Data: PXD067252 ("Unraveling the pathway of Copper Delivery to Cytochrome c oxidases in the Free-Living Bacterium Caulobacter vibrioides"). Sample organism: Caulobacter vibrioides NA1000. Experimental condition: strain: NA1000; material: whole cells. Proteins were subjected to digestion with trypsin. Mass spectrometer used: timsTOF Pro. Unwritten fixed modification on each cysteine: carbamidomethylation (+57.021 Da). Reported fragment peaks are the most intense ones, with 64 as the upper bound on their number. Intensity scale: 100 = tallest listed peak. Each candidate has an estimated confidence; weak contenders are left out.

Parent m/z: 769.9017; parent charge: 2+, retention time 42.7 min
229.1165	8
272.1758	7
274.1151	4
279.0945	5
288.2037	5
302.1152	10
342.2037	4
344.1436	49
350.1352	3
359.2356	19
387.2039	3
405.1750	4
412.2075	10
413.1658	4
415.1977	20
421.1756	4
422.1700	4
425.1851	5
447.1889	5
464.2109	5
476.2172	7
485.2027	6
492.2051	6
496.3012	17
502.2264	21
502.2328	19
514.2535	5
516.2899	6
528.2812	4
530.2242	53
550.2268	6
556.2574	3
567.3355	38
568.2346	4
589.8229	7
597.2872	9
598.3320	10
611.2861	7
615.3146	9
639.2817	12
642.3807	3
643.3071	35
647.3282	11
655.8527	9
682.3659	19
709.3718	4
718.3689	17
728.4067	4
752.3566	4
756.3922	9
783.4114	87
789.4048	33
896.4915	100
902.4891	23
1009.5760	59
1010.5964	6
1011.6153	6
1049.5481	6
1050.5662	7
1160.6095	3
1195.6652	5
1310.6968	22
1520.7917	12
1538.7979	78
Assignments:
229.1165 b(2)
288.2037 y(2)
302.1152 internal DW
344.1436 b(3)
359.2356 y(3)
415.1977 internal IDW
496.3012 y(4)
502.2264 a(4)
528.2812 internal IDWL
530.2242 b(4)
567.3355 y(5)
589.8229 y(10)-NH3^2+
598.3320 y(10)^2+
615.3146 a(5)
643.3071 b(5)
647.3282 y(11)-NH3^2+
655.8527 y(11)^2+
682.3659 y(6)
756.3922 b(6)
783.4114 y(7)
896.4915 y(8)
1009.5760 y(9)
1195.6652 y(10)
1310.6968 y(11)
1538.7979 precursor
Candidate peptides:
1) DIDWLLTDAHALR - 0.99
Mods: none; Chemical formula: C69H107N19O21; Theoretical neutral mass: 1537.7889 Da; Precursor mass error: -0.0 ppm; Intensity explained: 71%; Bonds covered: 10 of 12; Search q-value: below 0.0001; Protein: Acetyltransferase, GNAT family (CCNA_00859, A0A0H3C7Z7); Protein positions: 3-15; Taxon: Caulobacter vibrioides; Observed mass: 1537.789 Da; Residues whose order the peaks leave open: D1-I2, L12-R13
Likely also present: AAYDAFIAAMNQVR (2+, m/z 770.88): b(5) 492.2051, y(4) 516.2899, b(6) 639.2817, y(6) 718.3689, b(7) 752.3566, y(7) 789.4048, y(8) 902.4891, y(9) 1049.5481